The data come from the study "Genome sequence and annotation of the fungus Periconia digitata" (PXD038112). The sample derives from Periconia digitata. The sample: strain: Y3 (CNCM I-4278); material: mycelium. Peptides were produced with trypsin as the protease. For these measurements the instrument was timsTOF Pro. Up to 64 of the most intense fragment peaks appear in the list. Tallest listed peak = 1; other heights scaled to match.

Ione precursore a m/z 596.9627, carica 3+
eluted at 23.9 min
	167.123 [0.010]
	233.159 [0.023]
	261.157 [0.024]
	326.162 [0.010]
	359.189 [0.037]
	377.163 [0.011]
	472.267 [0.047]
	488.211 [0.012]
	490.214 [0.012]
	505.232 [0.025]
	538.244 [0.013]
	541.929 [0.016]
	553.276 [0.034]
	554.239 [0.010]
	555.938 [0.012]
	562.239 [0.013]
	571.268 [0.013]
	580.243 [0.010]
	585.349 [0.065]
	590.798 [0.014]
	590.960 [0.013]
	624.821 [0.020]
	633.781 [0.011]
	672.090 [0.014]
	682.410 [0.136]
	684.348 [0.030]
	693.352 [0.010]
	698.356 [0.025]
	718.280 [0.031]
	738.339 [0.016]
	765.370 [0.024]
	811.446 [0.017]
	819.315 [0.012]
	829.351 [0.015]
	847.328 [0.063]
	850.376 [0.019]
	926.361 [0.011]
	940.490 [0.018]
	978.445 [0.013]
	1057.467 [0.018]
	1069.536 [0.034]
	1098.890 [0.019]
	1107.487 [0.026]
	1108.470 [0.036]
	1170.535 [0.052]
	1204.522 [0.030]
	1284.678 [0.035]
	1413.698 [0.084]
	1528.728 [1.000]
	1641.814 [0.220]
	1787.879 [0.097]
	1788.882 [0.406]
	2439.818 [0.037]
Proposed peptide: FIDESKEEEPIIPDK
Est. probability: 99%
Other contenders: none
Modifications: none
Theoretical neutral mass: 1787.8829 Da
Precursor mass error: -9.3 ppm
Bonds covered: 11 of 14
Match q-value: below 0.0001
Order not fixed by the main ion series: S5-K6, P13-K15
Interpreted peaks: y3 +PDK at 359.189; y4 +I at 472.267; y5 +I at 585.349; y6 +P at 682.410; y7 +E at 811.446; y8 +E at 940.490; y9 +E at 1069.536; y11 +SK at 1284.678; y12 +E at 1413.698; y13 +D at 1528.728; y14 +I at 1641.814; b2 +FI at 261.157; b4 +DE at 505.232; b8 at 978.445; b9 +E at 1107.487; b9++ at 554.239; b10 +P at 1204.522; y10-NH3++ at 590.798; y12-H2O++ at 698.356; a2 at 233.159; p-H2O+++ at 590.960; p at 1788.882